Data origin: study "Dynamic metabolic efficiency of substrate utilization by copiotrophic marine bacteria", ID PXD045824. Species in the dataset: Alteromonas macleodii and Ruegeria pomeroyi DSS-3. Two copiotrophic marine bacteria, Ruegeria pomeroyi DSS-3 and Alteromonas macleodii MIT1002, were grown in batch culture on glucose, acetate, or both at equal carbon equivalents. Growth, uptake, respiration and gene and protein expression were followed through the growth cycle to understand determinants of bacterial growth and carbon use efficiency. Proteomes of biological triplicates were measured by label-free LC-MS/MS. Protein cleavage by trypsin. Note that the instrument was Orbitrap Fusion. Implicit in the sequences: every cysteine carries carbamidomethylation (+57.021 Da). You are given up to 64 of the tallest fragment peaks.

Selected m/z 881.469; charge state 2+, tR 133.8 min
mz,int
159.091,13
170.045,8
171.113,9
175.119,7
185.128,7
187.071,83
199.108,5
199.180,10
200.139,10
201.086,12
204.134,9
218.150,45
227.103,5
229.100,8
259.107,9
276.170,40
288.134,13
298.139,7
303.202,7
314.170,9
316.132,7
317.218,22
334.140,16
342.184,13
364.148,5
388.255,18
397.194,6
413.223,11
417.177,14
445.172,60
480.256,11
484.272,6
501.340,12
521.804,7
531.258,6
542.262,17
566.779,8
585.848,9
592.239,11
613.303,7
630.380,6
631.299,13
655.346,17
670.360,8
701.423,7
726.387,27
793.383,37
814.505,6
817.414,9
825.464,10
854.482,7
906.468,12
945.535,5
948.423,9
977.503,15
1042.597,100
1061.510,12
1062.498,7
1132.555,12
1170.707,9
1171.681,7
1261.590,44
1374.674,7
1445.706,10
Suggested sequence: (-17.03)-QFGEFKPMLAELAVAK
Match confidence: 0.99
Mods: cyclisation to pyroglutamate on the N-terminus
Chemical formula: C83H128N18O22S
Theoretical neutral mass: 1760.9171 Da
Share of listed intensity explained: 74%
Bond coverage: 13 of 15
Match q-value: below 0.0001
Protein match: Tryptophan--tRNA ligase (trpS, Q5LWF0)
Residues: 275-290
Protein's organism: Ruegeria pomeroyi
Order not fixed by the main ion series: Q1-F2, A15-K16
Assignments:
internal AV	171.113
internal LA	185.128
internal GE	187.071
y2-18	200.139
internal AE	201.086
y2	218.150
internal PM	229.100
b2	259.107
internal FK	276.170
a3	288.134
internal LAE	314.170
b3	316.132
y3	317.218
internal FGE	334.140
internal PML	342.184
y4	388.255
internal PMLA	413.223
a4	417.177
b4	445.172
y5	501.340
y10^2	521.804
b9^2	531.258
internal PMLAE	542.262
b10^2	566.779
y11^2	585.848
b5	592.239
y6	630.380
b11^2	631.299
internal PMLAEL	655.346
y7	701.423
y8	814.505
y9	945.535
b8	948.423
y10	1042.597
b9	1061.510
b10	1132.555
b11	1261.590
b12	1374.674
b13	1445.706